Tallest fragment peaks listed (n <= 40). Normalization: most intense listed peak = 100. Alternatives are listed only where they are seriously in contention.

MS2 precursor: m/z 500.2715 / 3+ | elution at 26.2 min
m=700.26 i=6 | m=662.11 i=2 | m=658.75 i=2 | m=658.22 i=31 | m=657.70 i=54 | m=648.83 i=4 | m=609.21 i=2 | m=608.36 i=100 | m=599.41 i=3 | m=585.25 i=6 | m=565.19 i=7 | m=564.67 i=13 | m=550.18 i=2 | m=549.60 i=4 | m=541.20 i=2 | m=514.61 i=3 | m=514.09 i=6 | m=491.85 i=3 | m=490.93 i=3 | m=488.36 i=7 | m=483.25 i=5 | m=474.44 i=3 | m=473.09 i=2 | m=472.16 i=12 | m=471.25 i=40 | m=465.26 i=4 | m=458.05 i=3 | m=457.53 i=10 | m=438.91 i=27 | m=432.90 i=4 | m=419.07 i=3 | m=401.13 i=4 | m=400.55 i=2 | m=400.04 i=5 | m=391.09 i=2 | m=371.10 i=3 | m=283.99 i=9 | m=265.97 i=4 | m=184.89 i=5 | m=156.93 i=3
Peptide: SPVSYQHDLALLR
Assignment confidence: 99%
Chemical formula: C67H107N19O20; Precursor error: -0.9 ppm; Explained intensity: 76%; Bonds covered: 10 of 12; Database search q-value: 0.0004; Peptide ends: one end was not made by the enzyme; Order not shown by the fragments: L11-R13
Identified fragments:
608.36 y10++
657.70 y11++
471.25 y12+++
438.91 y11+++
564.67 y9++
472.16 y4
457.53 b8++
283.99 b3
700.26 y6
585.25 y5
514.09 b9++
184.89 b2
483.25 y8++
265.97 b3-H2O
549.60 b10++
371.10 b4
419.07 y7++
473.09 y4 isotope
662.11 b6

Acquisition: The sample derives from Homo sapiens. The proteins were cleaved with trypsin. MS instrument: LTQ Orbitrap Velos. Fragment masses are of low resolution, good to about 0.5 m/z.